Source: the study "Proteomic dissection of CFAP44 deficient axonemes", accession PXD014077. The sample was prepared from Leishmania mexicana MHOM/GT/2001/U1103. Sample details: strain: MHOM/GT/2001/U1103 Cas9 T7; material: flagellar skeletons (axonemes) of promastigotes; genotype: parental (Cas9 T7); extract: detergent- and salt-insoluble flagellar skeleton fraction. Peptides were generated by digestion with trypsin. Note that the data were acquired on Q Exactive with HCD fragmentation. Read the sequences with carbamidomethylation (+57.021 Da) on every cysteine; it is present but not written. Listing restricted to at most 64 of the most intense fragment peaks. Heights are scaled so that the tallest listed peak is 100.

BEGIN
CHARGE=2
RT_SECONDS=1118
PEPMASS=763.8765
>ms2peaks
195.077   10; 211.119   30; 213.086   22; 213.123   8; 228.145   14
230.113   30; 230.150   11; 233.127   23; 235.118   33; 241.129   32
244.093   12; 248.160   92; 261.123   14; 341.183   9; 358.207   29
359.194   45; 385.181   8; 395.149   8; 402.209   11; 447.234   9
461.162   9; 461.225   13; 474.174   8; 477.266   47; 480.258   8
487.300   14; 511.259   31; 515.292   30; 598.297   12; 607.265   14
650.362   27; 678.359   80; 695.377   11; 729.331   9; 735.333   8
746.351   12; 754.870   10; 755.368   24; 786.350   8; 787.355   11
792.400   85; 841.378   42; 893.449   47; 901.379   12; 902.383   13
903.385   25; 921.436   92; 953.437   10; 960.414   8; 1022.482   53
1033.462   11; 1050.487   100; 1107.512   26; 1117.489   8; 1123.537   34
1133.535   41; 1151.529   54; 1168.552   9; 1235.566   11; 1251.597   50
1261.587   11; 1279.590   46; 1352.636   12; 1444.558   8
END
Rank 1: TRGSLYNEETQTK
P(correct): 99%
Other contenders: -
Modified residues: none; Elemental formula: C63H103N19O25; Calculated mass: 1525.7372 Da; Explained intensity: 67%; Cleavages seen: 8 of 12; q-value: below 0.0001; Organism: Leishmania mexicana; Order not fixed by the main ion series: T1-S4, T12-K13
Assigned peaks:
248.16  y2
477.27  y4
402.21  b4
515.29  b5
678.36  b6
792.40  b7
921.44  b8
461.23  b8++
1050.49  b9
1151.53  b10
1279.59  b11
230.15  y2-H2O
358.21  y3-H2O
359.19  y3-NH3
1251.60  y11-H2O
241.13  b2-NH3
385.18  b4-NH3
1033.46  b9-NH3
1261.59  b11-H2O
487.30  a5
650.36  a6
893.45  a8
1022.48  a9
1123.54  a10
754.87  p-H2O++
755.37  p-NH3++
230.11  TQ internal
244.09  NE internal